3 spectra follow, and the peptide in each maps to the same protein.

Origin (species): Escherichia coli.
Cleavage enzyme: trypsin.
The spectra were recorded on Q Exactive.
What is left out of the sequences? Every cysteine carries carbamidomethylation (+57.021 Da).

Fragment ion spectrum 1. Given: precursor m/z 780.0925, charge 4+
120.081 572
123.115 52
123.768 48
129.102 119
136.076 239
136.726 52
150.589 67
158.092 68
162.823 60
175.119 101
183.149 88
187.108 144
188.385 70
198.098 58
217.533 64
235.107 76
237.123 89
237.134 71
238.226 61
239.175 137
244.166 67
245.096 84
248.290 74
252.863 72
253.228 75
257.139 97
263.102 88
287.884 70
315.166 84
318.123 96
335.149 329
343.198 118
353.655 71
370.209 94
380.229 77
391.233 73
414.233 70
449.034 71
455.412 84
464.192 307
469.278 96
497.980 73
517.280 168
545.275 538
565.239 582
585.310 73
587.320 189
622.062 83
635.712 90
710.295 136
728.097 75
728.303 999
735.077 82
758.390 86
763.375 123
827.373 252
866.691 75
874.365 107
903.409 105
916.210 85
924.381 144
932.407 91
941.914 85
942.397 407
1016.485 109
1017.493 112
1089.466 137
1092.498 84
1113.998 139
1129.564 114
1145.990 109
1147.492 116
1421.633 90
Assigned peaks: y(1) +R = 175.119 | y(2) +C = 335.149 | y(3) +E = 464.192 | y(4) +T = 565.239 | y(5) +Y = 728.303 | y(6) +V = 827.373 | y(7) +D = 942.397 | y(8) +F = 1089.466 | b(3) +KDA = 315.166 | b(5) +MV = 545.275 | b(9) = 903.409 | b(10) +L = 1016.485 | b(11) +L = 1129.564 | b(20) 2+ = 1145.990 | y(1)-NH3 = 158.092 | y(2)-NH3 = 318.123 | y(5)-H2O = 710.295 | y(7)-H2O = 924.381 | b(17)-H2O 2+ = 932.407 | a(5) = 517.280 | int SF = 235.107 | int PM(ox) = 245.096 | int FD = 263.102 | int PM(ox)GGLL = 585.310 | imm F = 120.081 | imm Y = 136.076 | b(10) iso1 = 1017.493
Hits:
- KDAMVPM(ox)GGLLCM(ox)KDDSFFDVYTECR, 98%

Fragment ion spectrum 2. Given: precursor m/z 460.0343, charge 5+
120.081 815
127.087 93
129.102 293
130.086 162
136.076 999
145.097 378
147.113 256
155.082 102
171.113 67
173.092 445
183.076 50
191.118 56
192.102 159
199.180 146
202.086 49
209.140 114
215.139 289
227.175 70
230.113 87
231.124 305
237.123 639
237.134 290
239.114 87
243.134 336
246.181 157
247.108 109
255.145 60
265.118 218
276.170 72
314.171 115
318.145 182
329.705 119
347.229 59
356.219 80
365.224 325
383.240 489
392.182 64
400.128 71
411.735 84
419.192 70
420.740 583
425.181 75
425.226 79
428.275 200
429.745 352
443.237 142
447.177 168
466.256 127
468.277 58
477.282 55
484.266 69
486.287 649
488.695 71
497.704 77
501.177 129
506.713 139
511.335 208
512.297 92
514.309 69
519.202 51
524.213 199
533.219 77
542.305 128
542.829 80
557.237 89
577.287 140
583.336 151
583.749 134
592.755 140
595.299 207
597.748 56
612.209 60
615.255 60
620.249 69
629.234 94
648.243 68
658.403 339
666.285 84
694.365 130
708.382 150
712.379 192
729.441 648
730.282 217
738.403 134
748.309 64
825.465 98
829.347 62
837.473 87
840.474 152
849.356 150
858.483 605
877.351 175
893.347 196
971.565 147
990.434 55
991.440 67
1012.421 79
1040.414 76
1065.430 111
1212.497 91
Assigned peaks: y(1) +K = 147.113 | y(2) +V = 246.181 | y(3) +H = 383.240 | y(4) +K = 511.335 | y(5) +F = 658.403 | y(5) 2+ = 329.705 | y(6) +A = 729.441 | y(6) 2+ = 365.224 | y(7) +E = 858.483 | y(7) 2+ = 429.745 | y(8) +I = 971.565 | y(8) 2+ = 486.287 | y(9) 2+ +I = 542.829 | b(2) +AT = 173.092 | b(9) = 1065.430 | b(9) 2+ = 533.219 | b(10) +F = 1212.497 | y(1)-H2O = 129.102 | y(1)-NH3 = 130.086 | y(7)-H2O = 840.474 | y(7)-H2O 2+ = 420.740 | y(8)-H2O 2+ = 477.282 | b(2)-H2O = 155.082 | b(3)-H2O = 318.145 | b(4)-H2O = 419.192 | b(9)-H2O 2+ = 524.213 | b(10)-H2O 2+ = 597.748 | a(2) = 145.097 | int II-CO = 199.180 | int HV-CO = 209.140 | int IE-CO = 215.139 | int II = 227.175 | int TQ = 230.113 | int TY-CO = 237.123 | int HV = 237.134 | int TH = 239.114 | int IE = 243.134 | int TY-H2O = 247.108 | int TY = 265.118 | int FK = 276.170 | int IEA = 314.171 | int IIE = 356.219 | int HM(ox)D = 400.128 | int AFKH = 484.266 | int THM(ox)D = 501.177 | int FKHV = 512.297 | imm F = 120.081 | imm Y = 136.076
Hits:
- ATYTQTHM(ox)DFIIEAFKHVK, 99%

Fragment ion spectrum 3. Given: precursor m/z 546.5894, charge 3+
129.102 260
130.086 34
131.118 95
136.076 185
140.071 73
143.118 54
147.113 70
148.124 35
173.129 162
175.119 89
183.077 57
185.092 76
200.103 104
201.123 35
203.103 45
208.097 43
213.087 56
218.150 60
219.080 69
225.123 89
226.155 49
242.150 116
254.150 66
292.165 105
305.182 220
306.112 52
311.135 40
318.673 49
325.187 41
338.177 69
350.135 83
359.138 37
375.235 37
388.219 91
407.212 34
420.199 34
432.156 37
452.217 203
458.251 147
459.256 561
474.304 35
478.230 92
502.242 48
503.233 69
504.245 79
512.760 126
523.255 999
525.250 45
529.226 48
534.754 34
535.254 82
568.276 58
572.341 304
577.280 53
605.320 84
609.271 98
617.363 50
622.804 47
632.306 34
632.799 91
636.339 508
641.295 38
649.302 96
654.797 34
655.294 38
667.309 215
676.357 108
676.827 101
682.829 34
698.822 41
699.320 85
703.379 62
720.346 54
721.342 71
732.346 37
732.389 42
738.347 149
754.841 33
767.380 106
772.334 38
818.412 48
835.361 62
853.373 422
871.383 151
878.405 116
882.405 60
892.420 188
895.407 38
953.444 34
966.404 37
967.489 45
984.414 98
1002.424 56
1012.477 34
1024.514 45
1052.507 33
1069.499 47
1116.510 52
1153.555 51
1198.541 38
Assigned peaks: y(1) +K = 147.113 | y(2) +A = 218.150 | y(3) +S = 305.182 | y(4) +M(ox) = 452.217 | y(5) +A = 523.255 | y(6) +L = 636.339 | y(6) 2+ = 318.673 | y(7) +M = 767.380 | y(8) +D = 882.405 | y(9) +A = 953.444 | y(10) +Y = 1116.510 | y(11) 2+ +K = 622.804 | b(7) = 871.383 | b(8) +M = 1002.424 | y(1)-H2O = 129.102 | y(1)-NH3 = 130.086 | y(2)-NH3 = 201.123 | y(4)-CH4SO = 388.219 | y(5)-CH4SO = 459.256 | y(6)-CH4SO = 572.341 | y(7)-CH4SO = 703.379 | y(8)-CH4SO = 818.412 | y(10)-CH4SO = 1052.507 | b(2)-H2O = 213.087 | b(4)-H2O = 504.245 | b(5)-H2O = 667.309 | b(6)-H2O = 738.347 | b(7)-H2O = 853.373 | b(8)-H2O = 984.414 | a(2) = 203.103 | int AM(ox) = 219.080 | int YK = 292.165 | int AM(ox)S = 306.112 | int YAD = 350.135 | int KYAD = 478.230 | imm Y = 136.076
Hits:
- ETYKYADMLAM(ox)SAK, 99%

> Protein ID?
Tryptophanase (tnaA, Q8XB34).

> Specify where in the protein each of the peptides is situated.
ETYKYADMLAMSAK (256-269), KDAMVPMGGLLCMKDDSFFDVYTECR (270-295), ATYTQTHMDFIIEAFKHVK (425-443).

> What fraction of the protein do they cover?
Coverage: 59 of 471 residues, 13%.